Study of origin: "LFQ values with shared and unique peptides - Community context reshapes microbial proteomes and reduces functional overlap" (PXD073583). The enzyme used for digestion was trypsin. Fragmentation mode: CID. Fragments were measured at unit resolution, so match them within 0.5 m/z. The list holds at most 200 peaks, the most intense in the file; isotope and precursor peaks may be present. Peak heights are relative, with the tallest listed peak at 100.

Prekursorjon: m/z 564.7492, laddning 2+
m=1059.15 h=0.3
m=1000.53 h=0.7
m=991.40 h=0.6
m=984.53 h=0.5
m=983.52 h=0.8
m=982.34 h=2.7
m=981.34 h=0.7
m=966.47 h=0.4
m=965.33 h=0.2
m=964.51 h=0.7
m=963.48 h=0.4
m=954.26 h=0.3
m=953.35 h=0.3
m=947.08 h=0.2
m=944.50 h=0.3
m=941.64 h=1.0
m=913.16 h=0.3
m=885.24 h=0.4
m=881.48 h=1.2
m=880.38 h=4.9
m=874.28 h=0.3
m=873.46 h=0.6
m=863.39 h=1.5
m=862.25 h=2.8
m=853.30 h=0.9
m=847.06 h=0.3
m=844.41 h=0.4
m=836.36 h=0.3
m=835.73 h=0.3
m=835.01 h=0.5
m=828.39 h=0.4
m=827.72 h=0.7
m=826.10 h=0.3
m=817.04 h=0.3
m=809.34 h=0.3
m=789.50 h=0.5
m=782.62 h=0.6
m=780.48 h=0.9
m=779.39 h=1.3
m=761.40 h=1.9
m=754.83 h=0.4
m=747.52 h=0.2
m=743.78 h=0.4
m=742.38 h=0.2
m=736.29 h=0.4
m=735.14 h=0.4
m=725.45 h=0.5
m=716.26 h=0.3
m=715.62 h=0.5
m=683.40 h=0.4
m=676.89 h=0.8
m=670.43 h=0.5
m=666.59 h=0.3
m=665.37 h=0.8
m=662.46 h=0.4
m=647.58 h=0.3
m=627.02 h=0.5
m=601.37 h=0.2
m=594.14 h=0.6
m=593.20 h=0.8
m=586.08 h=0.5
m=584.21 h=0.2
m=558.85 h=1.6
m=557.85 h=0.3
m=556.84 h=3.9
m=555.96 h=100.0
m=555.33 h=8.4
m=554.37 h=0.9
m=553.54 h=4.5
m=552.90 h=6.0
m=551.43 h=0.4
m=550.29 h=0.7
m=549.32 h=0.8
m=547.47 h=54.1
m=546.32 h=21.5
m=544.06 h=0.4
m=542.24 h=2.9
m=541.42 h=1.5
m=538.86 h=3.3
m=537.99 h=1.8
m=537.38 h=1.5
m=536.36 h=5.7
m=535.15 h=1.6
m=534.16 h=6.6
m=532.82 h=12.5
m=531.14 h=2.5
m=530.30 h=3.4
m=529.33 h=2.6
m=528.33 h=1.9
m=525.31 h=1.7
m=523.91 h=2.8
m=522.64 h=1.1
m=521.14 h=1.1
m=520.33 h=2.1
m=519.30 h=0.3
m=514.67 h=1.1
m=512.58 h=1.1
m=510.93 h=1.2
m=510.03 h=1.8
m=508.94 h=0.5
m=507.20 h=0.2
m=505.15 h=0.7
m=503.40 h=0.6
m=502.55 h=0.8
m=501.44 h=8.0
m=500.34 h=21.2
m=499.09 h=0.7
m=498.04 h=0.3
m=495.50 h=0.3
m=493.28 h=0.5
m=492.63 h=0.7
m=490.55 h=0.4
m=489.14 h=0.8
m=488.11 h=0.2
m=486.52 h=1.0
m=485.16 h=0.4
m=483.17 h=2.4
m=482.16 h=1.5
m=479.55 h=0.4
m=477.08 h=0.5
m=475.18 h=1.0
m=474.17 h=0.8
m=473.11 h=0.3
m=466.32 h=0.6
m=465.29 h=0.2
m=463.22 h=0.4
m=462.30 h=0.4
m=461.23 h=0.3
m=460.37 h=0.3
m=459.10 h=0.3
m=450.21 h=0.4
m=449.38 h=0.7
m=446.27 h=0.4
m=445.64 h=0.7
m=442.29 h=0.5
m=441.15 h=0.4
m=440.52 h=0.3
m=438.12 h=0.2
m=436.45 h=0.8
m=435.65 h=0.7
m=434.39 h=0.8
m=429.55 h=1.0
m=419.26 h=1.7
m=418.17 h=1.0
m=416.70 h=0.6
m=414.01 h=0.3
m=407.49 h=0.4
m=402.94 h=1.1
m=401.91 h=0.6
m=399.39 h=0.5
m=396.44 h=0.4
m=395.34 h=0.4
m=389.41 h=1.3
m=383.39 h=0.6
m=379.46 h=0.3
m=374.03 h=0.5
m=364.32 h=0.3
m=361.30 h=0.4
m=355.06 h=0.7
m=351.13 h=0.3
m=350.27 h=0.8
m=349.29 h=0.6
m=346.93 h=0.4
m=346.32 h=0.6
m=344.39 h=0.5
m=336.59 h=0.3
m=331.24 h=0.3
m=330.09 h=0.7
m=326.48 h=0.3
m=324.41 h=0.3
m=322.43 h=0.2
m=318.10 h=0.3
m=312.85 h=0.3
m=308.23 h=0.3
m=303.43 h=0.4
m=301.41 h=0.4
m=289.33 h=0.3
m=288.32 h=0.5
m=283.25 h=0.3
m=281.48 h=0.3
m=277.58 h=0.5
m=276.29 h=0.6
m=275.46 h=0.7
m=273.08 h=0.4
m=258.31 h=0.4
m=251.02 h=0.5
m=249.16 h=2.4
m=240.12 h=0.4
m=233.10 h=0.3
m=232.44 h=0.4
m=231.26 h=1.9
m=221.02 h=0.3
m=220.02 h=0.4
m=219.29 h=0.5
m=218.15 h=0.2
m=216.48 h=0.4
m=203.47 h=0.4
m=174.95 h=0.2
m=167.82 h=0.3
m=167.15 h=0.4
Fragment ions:
| m/z | ion |
|---|---|
| 536.36 | y4 |
| 880.38 | y7 +TNE |
| 249.16 | b2 +M(ox)T |
| 982.34 | b8 |
| 555.96 | p-H2O^2+ |
| 537.38 | y4 isotope |
| 881.48 | y7 isotope |
| 983.52 | b8 isotope |
Candidates: {"M(ox)TTNEM(ox)IEK": "99%"}
PTMs: oxidation on M1 and oxidation on M6
Molecular formula: C44H77N11O19S2
Theoretical neutral mass: 1127.4839 Da
Error: -0.0 ppm
Bond coverage: 3 of 8
Neutral mass: 1127.484 Da